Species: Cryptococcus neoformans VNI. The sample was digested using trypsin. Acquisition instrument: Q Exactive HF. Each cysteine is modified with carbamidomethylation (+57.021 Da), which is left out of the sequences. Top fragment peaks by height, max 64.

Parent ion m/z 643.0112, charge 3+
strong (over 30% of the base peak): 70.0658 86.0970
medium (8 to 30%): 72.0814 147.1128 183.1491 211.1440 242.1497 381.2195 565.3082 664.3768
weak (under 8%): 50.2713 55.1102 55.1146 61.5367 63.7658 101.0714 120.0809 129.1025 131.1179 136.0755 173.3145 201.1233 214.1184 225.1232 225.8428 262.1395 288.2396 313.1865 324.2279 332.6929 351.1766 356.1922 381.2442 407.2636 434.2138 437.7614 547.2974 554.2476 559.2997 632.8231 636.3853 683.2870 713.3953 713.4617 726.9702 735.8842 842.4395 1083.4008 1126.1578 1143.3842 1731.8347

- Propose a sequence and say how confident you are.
  HNVTIVPLLGSLEEYDK
Match confidence: confident
Competing matches: none

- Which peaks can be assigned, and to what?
  Imm-L/I = 86.0970; Imm-P = 70.0658; Imm-V = 72.0814; b6 = 664.3768; b5 = 565.3082; internal PL-CO = 183.1491; b7(2+) = 381.2195; internal PL = 211.1440; y1 = 147.1128; internal NV = 214.1184; internal PLL = 324.2279; y5 = 683.2870; y1-H2O = 129.1025; b5-H2O = 547.2974; b3 = 351.1766; y2 = 262.1395; Imm-Y = 136.0755; a6 = 636.3853; b6(2+) = 332.6929; y4 = 554.2476; b4-H2O = 434.2138; b8(2+) = 437.7614; internal VT = 201.1233

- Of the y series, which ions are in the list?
  y1, y2, y4 and y5.

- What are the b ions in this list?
  b3, b5, b6, b7 and b8.

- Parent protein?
  NAD dependent epimerase/dehydratase (CNAG_02673, J9VN50), residues 55 to 71.

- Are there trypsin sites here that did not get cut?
  Missed sites: 0.